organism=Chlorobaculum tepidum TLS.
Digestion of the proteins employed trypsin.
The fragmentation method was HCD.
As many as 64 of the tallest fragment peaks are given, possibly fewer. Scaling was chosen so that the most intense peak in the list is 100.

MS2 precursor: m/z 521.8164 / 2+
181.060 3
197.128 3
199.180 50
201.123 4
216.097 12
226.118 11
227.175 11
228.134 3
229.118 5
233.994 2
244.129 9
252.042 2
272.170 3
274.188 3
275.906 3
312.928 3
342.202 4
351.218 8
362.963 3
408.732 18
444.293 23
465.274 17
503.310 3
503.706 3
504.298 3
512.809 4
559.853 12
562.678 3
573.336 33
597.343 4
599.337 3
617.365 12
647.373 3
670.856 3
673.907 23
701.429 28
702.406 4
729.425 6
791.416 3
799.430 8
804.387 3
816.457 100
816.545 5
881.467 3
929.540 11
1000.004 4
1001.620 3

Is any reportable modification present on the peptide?
No, none to report.

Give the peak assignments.
a2 = 199.180 | int ID-CO = 201.123 | b2 = 227.175 | int ID = 229.118 | int DK = 244.129 | y2 = 274.188 | b3 = 342.202 | y6++ = 351.218 | y7++ = 408.732 | y4 = 444.293 | y8++ = 465.274 | prec-H2O++ = 512.809 | y5 = 573.336 | b5 = 599.337 | y6 = 701.429 | y7-NH3 = 799.430 | y7 = 816.457 | y8 = 929.540

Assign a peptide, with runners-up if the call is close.
- LIDKEGIVR (0.99)

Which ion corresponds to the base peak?
m/z 816.457 is assigned as y7, that is, the last 7 residues (DKEGIVR), charge 1+.

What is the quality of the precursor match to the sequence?
Taking 521.8164 as the calculated m/z, the error equals 0.0 ppm.

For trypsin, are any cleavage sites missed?
Missed cleavages: 1; C-terminal to K4.